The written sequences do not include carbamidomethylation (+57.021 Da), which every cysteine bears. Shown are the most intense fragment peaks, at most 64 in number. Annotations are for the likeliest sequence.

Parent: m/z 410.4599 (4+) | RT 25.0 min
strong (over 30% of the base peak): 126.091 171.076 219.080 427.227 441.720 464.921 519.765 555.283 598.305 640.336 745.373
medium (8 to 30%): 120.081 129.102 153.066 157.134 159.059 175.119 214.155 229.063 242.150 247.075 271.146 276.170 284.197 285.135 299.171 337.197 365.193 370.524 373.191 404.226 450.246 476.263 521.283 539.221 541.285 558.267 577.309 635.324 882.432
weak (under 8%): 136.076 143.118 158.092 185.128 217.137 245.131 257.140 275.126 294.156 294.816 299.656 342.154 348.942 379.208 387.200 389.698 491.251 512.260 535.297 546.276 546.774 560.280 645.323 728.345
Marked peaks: 175.119 [y1 +R]; 276.170 [y2 +T]; 404.226 [y3 +Q]; 541.285 [y4 +H]; 271.146 [y4^2+]; 598.305 [y5 +G]; 299.656 [y5^2+]; 745.373 [y6 +F]; 373.191 [y6^2+]; 882.432 [y7 +H]; 441.720 [y7^2+]; 294.816 [y7^3+]; 491.251 [y8^2+ +V]; 519.765 [y9^2+ +G]; 555.283 [y10^2+ +A]; 370.524 [y10^3+]; 640.336 [y11^2+ +K[Acetyl]]; 427.227 [y11^3+]; 464.921 [y12^3+ +L]; 348.942 [y12^4+]; 247.075 [b2 +DM]; 158.092 [y1-NH3]; 387.200 [y3-NH3]; 728.345 [y6-NH3]; 546.276 [y10-H2O^2+]; 546.774 [y10-NH3^2+]; 229.063 [b2-H2O]; 219.080 [a2]; 214.155 [int. K[Acetyl]A-CO]; 217.137 [int. ML-CO]; 242.150 [int. K[Acetyl]A]; 245.131 [int. ML]; 257.140 [int. HF-CO]; 284.197 [int. LK[Acetyl]]; 285.135 [int. HF]; 294.156 [int. GVH]; 299.171 [int. K[Acetyl]AG]; 342.154 [int. HFG]; 365.193 [int. AGVH]; 120.081 [F immonium]; 126.091 [K(ac)-NH3 immonium]; 143.118 [K(ac) immonium]
Best match: DMLK[Acetyl]AGVHFGHQTR, 0.90
Precursor error: +0.5 ppm | Cleavages seen: 12 of 13 | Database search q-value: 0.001 | Precursor neutral mass: 1637.810 Da

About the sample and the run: Sample details: method: data-dependent acquisition. The digestion used trypsin. The data were collected using HCD fragmentation.